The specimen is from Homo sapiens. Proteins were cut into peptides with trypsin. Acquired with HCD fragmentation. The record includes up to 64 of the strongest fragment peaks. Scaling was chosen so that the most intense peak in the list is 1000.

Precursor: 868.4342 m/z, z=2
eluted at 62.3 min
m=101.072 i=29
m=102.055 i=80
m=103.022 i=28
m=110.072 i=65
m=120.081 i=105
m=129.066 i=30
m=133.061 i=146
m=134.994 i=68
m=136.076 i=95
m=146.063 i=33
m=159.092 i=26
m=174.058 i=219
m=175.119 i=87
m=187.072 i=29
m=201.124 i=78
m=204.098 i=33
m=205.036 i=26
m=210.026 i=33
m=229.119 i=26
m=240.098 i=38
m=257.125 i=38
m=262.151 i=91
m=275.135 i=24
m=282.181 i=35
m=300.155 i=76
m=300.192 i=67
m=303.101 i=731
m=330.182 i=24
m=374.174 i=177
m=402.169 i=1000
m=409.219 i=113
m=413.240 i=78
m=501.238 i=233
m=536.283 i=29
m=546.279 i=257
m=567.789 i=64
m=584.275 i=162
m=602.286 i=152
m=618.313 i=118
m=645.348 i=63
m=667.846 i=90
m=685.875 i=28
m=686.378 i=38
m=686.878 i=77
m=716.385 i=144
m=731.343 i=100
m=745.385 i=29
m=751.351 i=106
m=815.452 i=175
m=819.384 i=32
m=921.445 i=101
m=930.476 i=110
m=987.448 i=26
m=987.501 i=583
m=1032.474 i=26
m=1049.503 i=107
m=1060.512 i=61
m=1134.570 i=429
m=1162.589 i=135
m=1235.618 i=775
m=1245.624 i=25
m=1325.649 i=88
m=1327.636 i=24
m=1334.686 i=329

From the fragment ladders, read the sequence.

With m/z 868.4342 and charge 2+, the precursor has a neutral mass of 1734.854 Da.

y ions, from the C-terminus, starting at water plus a proton (19.018):
y1 175.119: +156.101 = R
y2 262.151: +87.032 = S
y3 409.219: +147.068 = F
y4 546.279: +137.060 = H
y5 645.348: +99.069 = V
y6 716.385: +71.037 = A
y7 815.452: +99.067 = V
y8 930.476: +115.024 = D
y9 987.501: +57.025 = G
y10 1134.570: +147.069 = F
y11 1235.618: +101.048 = T
y12 1334.686: +99.068 = V
Gap between the last y ion and the whole peptide (MH+): 401.18 = a gap that this step does not resolve

b ladder as read from the N-terminus, with a proton (1.007) as the base:
b1 174.058: +173.051 = M with the terminal +42.01
b2 303.101: +129.043 = E
b3 402.169: +99.068 = V
b4 501.238: +99.069 = V
b5 602.286: +101.048 = T
b? 1327.636: +725.350 = a gap that this step does not resolve
Remainder from the last b ion to MH+ minus water: 390.21 = a gap that this step does not resolve

Peptide matched to the spectrum: (ac)-MEVVTFGDVAVHFSR, computed mass 1734.840 Da.

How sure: very strong, 99%
What each peak is:
immonium E 102.055
immonium H 110.072
immonium F 120.081
a1 146.063
b1 174.058
y1 175.119
int(VT) 201.124
int(EV) 229.119
y2 262.151
int(VVT-H2O) 282.181
int(VVT) 300.192
b2 303.101
a3 374.174
b3 402.169
y3 409.219
b4 501.238
y4 546.279
y10++ 567.789
b5-H2O 584.275
b5 602.286
y11++ 618.313
y5 645.348
y12++ 667.846
y6 716.385
b6-H2O 731.343
y7 815.452
y8 930.476
y9 987.501
y10 1134.570
y11 1235.618
b12 1327.636
y12 1334.686